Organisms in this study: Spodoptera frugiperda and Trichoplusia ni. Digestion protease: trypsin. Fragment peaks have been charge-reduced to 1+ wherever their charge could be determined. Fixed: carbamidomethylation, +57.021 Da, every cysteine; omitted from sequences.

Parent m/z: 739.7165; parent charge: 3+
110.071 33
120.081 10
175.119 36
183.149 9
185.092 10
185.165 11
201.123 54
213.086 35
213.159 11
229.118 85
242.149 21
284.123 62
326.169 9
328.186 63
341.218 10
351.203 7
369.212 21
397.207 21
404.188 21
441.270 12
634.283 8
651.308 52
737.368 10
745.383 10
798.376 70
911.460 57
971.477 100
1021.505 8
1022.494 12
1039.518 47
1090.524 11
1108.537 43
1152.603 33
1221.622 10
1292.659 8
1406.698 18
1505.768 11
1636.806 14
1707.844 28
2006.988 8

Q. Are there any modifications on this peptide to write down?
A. No, none to report.

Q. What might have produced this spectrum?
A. IPDAIAMVNALHPELLDNDR (confidence 0.99)

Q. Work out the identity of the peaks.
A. 175.119 y1 +R | 404.188 y3 +ND | 745.383 y6 +LLD | 971.477 y8 +PE | 1108.537 y9 +H | 1221.622 y10 +L | 1292.659 y11 +A | 1406.698 y12 +N | 1505.768 y13 +V | 1636.806 y14 +M | 1707.844 y15 +A | 2006.988 y18 +DAI | 326.169 b3 +IPD | 397.207 b4 +A | 1090.524 y9-H2O | 183.149 a2 | 369.212 a4 | 284.123 internal-PDA | 110.071 immonium H